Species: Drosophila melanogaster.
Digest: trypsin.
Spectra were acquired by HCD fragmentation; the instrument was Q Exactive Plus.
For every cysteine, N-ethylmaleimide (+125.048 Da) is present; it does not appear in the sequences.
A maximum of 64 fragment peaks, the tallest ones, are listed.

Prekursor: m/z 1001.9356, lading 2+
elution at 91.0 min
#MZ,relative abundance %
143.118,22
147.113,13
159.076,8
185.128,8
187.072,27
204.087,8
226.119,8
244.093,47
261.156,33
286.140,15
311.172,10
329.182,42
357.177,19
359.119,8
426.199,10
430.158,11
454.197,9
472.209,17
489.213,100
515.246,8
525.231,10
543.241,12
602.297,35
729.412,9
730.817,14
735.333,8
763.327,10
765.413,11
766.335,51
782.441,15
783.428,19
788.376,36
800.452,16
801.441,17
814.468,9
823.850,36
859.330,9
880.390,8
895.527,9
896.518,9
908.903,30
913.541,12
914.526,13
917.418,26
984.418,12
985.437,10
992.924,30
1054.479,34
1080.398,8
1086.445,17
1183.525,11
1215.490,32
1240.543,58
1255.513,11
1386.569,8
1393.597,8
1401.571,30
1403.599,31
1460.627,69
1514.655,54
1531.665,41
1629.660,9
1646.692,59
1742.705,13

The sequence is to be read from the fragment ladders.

The precursor ion at m/z 1001.9356 carries charge 2+, so its neutral mass is 2001.857 Da.

y ladder, starting at 19.018 for water plus a proton, read from the C-terminus:
y1 147.113: +128.095 = K
y2 261.156: +114.043 = N
y3 489.213: +228.057 = C(+125.05)
y4 602.297: +113.084 = L/I
y5 788.376: +186.079 = W
y6 917.418: +129.042 = E
y7 1054.479: +137.061 = H
y8 1183.525: +129.046 = E
y9 1240.543: +57.018 = G
y10 1403.599: +163.056 = Y
y11 1460.627: +57.028 = G
y12 1531.665: +71.038 = A
y13 1646.692: +115.027 = D
From the last y ion to the intact peptide (MH+): 356.17 = residues left unassigned

Beginning at a proton (1.007), read the b ions from the N-terminus:
b? 187.072: +186.065 = perhaps W, or A + D, or E + G (order unknown)
b? 244.093: +57.021 = G
b? 357.177: +113.084 = L/I
b? 472.209: +115.032 = D
b? 543.241: +71.032 = A
b? 763.327: +220.086 = perhaps G + Y (order unknown)
b? 1086.445: +323.118 = residues left unassigned
b? 1215.490: +129.045 = E
b? 1401.571: +186.081 = W
b? 1514.655: +113.084 = L/I
b? 1742.705: +228.050 = C(+125.05)
From the final b ion to the full peptide (MH+, water subtracted): 242.15 = perhaps K + N (order unknown)

These steps get as far as <186.065>GLDAGYGEHEWLCNK, leaving the gaps open. L = Leu or Ile.

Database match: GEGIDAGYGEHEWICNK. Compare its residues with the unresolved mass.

- GE: calculated 186.064, observed 186.065
Whole peptide: calculated 2001.853 Da, measured 2001.857.

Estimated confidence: secure, 99%
Peak labels:
ion	m/z
y(3)	489.213
y(11)	1460.627
y(13)	1646.692
y(9)	1240.543
b(14)	1514.655
y(12) 2+	766.335
b(3)	244.093
a(4)	329.182
y(12)	1531.665
y(5)	788.376
y(13) 2+	823.850
y(4)	602.297
y(7)	1054.479
y(2)	261.156
b(12)	1215.490
y(10)	1403.599
y(15) 2+	908.903
b(13)	1401.571
precursor-H2O 2+	992.924
b(2)	187.072
y(6)	917.418
b(4)	357.177
b(11)	1086.445
b(5)	472.209
internal GID	286.140
y(11) 2+	730.817
y(1)	147.113
b(15)	1742.705
b(6)	543.241
y(8)	1183.525
b(6)-H2O	525.231
b(8)	763.327
b(5)-H2O	454.197
y(13)-NH3	1629.660
a(8)	735.333
a(6)	515.246
y(10)-NH3	1386.569
y(14) 2+	880.390
a(2)	159.076